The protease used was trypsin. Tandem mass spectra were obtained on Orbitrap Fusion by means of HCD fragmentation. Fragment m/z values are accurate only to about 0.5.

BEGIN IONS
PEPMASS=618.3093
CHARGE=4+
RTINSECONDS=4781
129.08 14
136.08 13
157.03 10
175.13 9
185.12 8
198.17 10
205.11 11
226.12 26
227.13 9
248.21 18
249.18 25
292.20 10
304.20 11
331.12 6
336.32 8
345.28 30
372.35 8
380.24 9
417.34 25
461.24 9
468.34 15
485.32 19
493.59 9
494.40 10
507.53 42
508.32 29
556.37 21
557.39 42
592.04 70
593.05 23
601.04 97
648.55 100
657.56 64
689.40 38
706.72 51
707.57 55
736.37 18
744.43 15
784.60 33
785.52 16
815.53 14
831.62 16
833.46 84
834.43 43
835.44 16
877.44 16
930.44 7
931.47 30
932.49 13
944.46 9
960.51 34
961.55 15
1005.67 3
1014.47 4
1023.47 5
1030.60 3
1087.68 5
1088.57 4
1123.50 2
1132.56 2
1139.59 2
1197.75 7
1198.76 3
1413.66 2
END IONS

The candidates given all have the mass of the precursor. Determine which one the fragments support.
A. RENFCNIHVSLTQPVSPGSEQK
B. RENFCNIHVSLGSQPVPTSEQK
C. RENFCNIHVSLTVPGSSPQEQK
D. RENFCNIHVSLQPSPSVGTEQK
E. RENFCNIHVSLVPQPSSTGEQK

The answer is E. b and y ions matched to peaks: 10 for A, 9 for B, 10 for C, 9 for D and 14 for E.

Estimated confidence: secure
Peak assignments:
129.08 a1 or y1-18
372.35 a3
417.34 y8^2
461.24 y4
557.39 b9^2
601.04 b10^2
648.55 b11-18^2
657.56 b11^2
706.72 b12^2
736.37 y7
815.53 y8-18
833.46 y8
834.43 y8 13C
877.44 b7
944.46 y9-17
1005.67 b18^2
1014.47 b8
1139.59 y11-18